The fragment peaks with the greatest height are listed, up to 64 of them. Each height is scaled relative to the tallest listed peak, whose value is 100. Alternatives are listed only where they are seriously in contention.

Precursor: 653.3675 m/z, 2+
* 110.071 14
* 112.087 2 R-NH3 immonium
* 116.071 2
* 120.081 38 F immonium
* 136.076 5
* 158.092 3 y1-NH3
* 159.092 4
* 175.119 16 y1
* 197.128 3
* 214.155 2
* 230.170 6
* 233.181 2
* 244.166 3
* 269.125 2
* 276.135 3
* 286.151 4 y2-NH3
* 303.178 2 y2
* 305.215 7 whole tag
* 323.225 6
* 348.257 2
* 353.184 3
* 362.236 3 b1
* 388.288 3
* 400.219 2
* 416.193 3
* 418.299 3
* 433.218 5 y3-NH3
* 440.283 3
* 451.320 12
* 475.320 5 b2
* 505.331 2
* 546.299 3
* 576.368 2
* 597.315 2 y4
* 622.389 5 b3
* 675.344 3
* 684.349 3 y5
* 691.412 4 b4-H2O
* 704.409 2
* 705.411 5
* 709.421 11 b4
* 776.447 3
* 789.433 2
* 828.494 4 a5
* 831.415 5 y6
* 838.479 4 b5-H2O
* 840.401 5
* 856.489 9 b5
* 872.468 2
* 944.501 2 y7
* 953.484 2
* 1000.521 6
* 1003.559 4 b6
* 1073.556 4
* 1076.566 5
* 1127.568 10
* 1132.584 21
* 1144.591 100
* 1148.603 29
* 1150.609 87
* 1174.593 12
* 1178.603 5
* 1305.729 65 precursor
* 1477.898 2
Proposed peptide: (+304.21)-GIFSFFQR (prob. 0.99)
PTMs: a TMTpro tag on the N-terminus | Elemental formula: C57[13C]7H93N13[15N]2O14 | Calculated mass: 1304.7202 Da | Mass error: +0.2 ppm | Bonds covered: 7 of 7 | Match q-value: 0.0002 | Order taken from the database: none

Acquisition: The sample under study is from Rattus norvegicus. Experimental condition: material: hippocampus; time: young adult (8 weeks old at start); tmt mix: ethanol gavage and water gavage rats; fraction: 5. Protease: trypsin. The peptides were measured on Q Exactive HF.